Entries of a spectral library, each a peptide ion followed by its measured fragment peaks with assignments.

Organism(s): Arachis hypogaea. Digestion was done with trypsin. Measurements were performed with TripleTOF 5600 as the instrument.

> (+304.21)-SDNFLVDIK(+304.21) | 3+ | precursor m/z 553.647
110.073: 33 | 136.076: 24 | 141.100: 23 | 143.099: 15 | 145.111: 23 | 159.088: 26 | 201.182: 71 | 203.190: 18 |
205.189: 18 | 219.134: 15 | 219.194: 50 | 298.158: 16 | 305.208: 22 whole tag | 323.219: 18 | 362.227: 43 | 362.248: 13 |
374.232: 22 | 404.273: 15 | 418.294: 23 | 433.269: 20 | 451.314: 100 y1 | 451.336: 16 | 475.310: 30 | 507.253: 22 |
507.267: 21 b2 | 564.410: 18 y2 | 584.284: 17 | 621.302: 42 | 621.323: 15 b3 | 621.336: 24 | 622.325: 19 | 638.365: 15 |
679.416: 20 y3 | 708.260: 18 | 740.383: 35 a4 | 768.370: 52 b4 | 768.398: 37 | 778.486: 15 y4 | 811.390: 16 | 881.458: 18 b5
Confidence: confident, 99%

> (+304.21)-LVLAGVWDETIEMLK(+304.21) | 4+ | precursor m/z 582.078
130.062: 23 | 141.096: 17 | 143.107: 17 | 145.101: 21 | 159.093: 53 W immonium | 185.094: 13 | 201.184: 27 | 215.136: 15 int(TI) |
217.081: 15 int(DE-CO) | 217.133: 17 | 219.191: 27 | 221.193: 13 | 245.078: 15 int(DE) | 255.089: 15 | 261.090: 15 int(EM) | 285.088: 36 |
302.105: 13 | 302.120: 25 | 305.210: 23 whole tag | 390.297: 34 a1 | 418.290: 100 b1 | 418.315: 23 | 451.317: 95 y1 | 489.357: 19 a2 |
497.172: 15 | 517.354: 61 | 517.375: 63 b2 | 564.388: 21 y2 | 564.421: 15 | 602.446: 13 a3 | 630.428: 38 | 630.455: 37 b3 |
695.439: 29 y3 | 701.487: 19 b4 | 706.383: 19 | 758.500: 57 b5 | 824.460: 15 y4 | 853.456: 15 | 857.580: 31 b6 | 858.565: 19
Confidence: confident, 99%